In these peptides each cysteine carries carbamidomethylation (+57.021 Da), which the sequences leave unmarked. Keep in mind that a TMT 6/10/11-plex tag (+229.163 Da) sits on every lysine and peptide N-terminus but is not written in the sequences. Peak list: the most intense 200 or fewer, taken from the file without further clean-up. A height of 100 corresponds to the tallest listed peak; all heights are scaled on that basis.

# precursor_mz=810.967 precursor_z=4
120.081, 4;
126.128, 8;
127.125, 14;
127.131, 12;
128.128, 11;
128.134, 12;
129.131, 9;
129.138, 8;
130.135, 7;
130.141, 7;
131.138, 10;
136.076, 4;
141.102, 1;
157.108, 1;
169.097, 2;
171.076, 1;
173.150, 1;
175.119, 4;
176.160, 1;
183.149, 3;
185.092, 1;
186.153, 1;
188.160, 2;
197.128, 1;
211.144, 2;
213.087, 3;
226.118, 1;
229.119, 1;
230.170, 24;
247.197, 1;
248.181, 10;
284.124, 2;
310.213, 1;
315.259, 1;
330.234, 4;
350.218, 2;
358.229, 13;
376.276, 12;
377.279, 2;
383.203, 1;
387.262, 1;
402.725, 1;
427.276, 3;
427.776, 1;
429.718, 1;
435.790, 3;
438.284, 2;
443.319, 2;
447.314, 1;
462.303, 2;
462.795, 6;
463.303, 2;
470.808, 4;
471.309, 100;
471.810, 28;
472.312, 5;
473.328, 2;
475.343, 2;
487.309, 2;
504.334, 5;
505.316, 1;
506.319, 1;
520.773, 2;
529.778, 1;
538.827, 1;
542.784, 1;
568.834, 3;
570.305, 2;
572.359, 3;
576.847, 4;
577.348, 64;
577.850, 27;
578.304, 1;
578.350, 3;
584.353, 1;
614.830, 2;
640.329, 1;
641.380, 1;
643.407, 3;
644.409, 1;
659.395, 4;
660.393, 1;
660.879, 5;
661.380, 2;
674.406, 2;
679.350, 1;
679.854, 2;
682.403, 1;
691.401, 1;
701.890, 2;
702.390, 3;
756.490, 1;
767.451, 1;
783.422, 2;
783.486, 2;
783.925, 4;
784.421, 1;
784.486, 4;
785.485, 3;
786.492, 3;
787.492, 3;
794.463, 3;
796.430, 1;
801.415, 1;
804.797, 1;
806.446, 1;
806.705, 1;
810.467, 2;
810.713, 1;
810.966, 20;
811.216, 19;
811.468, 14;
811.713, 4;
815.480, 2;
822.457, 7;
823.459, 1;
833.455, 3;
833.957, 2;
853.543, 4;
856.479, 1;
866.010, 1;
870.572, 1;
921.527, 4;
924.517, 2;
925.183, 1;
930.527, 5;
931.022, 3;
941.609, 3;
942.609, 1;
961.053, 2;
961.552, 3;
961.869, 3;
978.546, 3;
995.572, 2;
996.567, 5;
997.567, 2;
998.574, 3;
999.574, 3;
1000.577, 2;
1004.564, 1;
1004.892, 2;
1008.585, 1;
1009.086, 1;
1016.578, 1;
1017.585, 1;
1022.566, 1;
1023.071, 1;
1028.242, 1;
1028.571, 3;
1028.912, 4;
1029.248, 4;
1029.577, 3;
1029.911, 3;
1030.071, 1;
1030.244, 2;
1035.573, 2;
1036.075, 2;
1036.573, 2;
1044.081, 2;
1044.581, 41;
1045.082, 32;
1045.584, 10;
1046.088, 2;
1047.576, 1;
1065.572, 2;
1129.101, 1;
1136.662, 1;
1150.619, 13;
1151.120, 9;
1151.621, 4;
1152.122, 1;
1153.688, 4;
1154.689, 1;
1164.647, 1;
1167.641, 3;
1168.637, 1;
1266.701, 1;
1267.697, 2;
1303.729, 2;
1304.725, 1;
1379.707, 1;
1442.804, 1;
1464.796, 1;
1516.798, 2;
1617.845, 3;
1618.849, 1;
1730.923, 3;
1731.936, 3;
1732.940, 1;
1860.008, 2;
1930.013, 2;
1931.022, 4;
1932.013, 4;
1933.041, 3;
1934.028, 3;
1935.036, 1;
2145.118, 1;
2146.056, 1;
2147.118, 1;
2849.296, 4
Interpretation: QLTSYVGSVRPLVTELDPDAPIRQK
How sure: 99%
PTMs: only the fixed ones; Elemental formula: C139[13C]8H244N36[15N]2O43; Monoisotopic mass: 3239.8284 Da; Bond coverage: 19 of 24; From protein: Nuclear pore complex protein Nup107 (NUP107, P57740); Protein positions: 308-332; Precursor neutral mass: 3239.839 Da; Stretches of unproven order: P11-V13, L16-D17, P18-D19, I22-R23
What each peak is: 126.128: reporter | 127.125: reporter | 127.131: reporter | 128.128: reporter | 128.134: reporter | 129.131: reporter | 129.138: reporter | 130.135: reporter | 130.141: reporter | 131.138: reporter | 136.076: imm. Y | 141.102: int AP-CO | 169.097: int AP | 183.149: int PL-CO | 185.092: int DP-CO | 211.144: int PL | 213.087: int DP | 229.119: int LD | 230.170: cleaved tag | 284.124: int PDA | 310.213: int PLV | 330.234: a1 | 358.229: b1 | 376.276: y1 | 377.279: y1 M+1 | 387.262: y4²⁺ | 427.276: y5-NH3²⁺ | 427.776: y5-NH3²⁺ M+1 | 435.790: y5²⁺ | 438.284: int APIR | 443.319: a2 | 462.795: y6-NH3²⁺ | 471.309: b2 | 472.312: b2 M+1 | 487.309: y2-NH3 | 504.334: y2 | 568.834: y8-NH3²⁺ | 572.359: b3 | 577.348: y8²⁺ | 577.850: y8²⁺ M+1 | 578.350: y8²⁺ M+2 | 641.380: b4-H2O | 643.407: y3-NH3 | 644.409: y3-NH3 M+1 | 659.395: b4 | 660.393: b4 M+1 | 660.879: b10²⁺ | 661.380: b10²⁺ M+1 | 682.403: y10-H2O²⁺ | 691.401: y10²⁺ | 756.490: y4-NH3 | 794.463: a5 | 806.446: y12²⁺ | 806.705: parent-NH3⁴⁺ | 810.966: parent⁴⁺ | 811.216: parent⁴⁺ M+1 | 811.468: parent⁴⁺ M+2 | 811.713: parent⁴⁺ M+3 | 815.480: b13²⁺ | 822.457: b5 | 823.459: b5 M+1 | 853.543: y5-NH3 | 866.010: b14²⁺ | 870.572: y5 | 921.527: b6 | 930.527: b15²⁺ | 931.022: b15²⁺ M+1 | 941.609: y6 | 942.609: y6 M+1 | 961.053: y15²⁺ | 961.552: y15²⁺ M+1 | 961.869: y24³⁺ | 978.546: b7 | 1035.573: b17-H2O²⁺ | 1036.075: b17-H2O²⁺ M+1 | 1036.573: b17-H2O²⁺ M+2 | 1044.581: b17²⁺ | 1045.082: b17²⁺ M+1 | 1045.584: b17²⁺ M+2 | 1046.088: b17²⁺ M+3 | 1047.576: b8-H2O | 1065.572: b8 | 1136.662: y8-NH3 | 1150.619: b19²⁺ | 1151.120: b19²⁺ M+1 | 1151.621: b19²⁺ M+2 | 1152.122: b19²⁺ M+3 | 1153.688: y8 | 1154.689: y8 M+1 | 1164.647: b9 | 1303.729: b10-NH3 | 1304.725: b10-NH3 M+1

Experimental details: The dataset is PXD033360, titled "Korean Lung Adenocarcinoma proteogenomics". Source species: Homo sapiens. The digestion used trypsin. Note that the data were acquired on Q Exactive with HCD fragmentation.